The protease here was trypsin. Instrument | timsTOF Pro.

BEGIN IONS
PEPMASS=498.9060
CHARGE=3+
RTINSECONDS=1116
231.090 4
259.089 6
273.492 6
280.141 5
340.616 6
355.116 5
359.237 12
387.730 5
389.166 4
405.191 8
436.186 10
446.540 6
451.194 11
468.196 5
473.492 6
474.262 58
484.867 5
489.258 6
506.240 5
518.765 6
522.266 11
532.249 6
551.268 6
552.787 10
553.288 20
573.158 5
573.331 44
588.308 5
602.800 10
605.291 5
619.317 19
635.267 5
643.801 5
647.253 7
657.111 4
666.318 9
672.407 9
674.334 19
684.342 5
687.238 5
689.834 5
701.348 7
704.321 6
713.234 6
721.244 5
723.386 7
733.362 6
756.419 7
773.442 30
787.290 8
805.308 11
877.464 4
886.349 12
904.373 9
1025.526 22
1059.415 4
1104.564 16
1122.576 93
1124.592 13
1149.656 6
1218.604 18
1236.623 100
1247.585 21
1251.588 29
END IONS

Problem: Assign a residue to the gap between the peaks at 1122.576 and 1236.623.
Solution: A difference of 114.047 is observed; it matches asparagine (N), residue mass 114.043.

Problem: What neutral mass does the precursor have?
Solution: Evaluating 3 × (m/z − 1.00728) gives 1493.696 Da.

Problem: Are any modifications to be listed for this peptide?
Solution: No, nothing to report.

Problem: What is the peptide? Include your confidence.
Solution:
* EENPDHTVVDLAR: high, 99%

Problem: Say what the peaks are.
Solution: y(11) at 1236.623; y(10) at 1122.576; y(4) at 474.262; y(5) at 573.331; y(7) at 773.442; y(9) at 1025.526; y(12)-H2O++ at 674.334; y(11)-H2O at 1218.604; y(10)-H2O at 1104.564; y(3) at 359.237; b(7)-H2O at 805.308; y(10)-H2O++ at 552.787; b(8)-H2O at 904.373; y(7)-NH3 at 756.419; b(2) at 259.089; b(3)-H2O at 355.116

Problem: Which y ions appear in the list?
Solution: y3, y4, y5, y7, y9, y10 and y11.

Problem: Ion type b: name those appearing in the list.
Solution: b2.

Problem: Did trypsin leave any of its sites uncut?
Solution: Zero missed sites.